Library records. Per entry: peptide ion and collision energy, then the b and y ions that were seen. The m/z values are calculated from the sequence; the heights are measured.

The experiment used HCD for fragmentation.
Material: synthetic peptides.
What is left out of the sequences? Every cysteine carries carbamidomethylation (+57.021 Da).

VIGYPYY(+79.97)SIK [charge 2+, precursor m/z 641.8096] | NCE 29
147.113 6 y1
213.160 28 b2
260.197 1 y2
270.181 28 b3
425.691 19 y6²⁺
433.245 1 b4
507.223 3 y7²⁺
535.733 1 y8²⁺
590.259 5 y4
592.275 3 y9²⁺
753.322 4 y5
850.375 100 y6
1013.438 7 y7
1070.459 71 y8
1183.543 4 y9

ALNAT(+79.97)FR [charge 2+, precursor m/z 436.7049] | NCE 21
175.119 3 y1
185.128 36 b2
299.171 7 b3
322.187 10 y2
344.644 12 y5²⁺
370.208 2 b4
401.186 15 y6²⁺
503.201 5 y3
574.238 12 y4
688.281 100 y5
801.365 3 y6

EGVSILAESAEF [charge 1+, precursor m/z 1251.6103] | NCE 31
187.071 41 b2
286.140 56 b3
295.129 24 y2
373.172 79 b4
486.256 82 b5
599.340 100 b6
670.377 44 b7
799.420 56 b8
886.452 44 b9

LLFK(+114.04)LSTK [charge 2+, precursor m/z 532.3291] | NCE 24
147.113 4 y1
227.175 38 b2
248.160 5 y2
335.193 9 y3
374.244 3 b3
419.245 37 y6²⁺
448.277 10 y4
475.787 15 y7²⁺
616.382 5 b4
690.414 18 y5
729.466 6 b5
816.498 3 b6
837.483 100 y6
917.545 3 b7
950.567 11 y7

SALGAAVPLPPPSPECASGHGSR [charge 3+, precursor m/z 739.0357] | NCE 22
400.219 3 b5
471.256 12 b6
570.325 22 b7
669.796 2 y13²⁺
718.323 88 y14²⁺
774.865 2 y15²⁺
780.461 1 b9
823.391 100 y16²⁺
872.925 14 y17²⁺
908.444 7 y18²⁺
943.963 1 y19²⁺
972.473 3 y20²⁺
1338.586 2 y13
1435.638 2 y14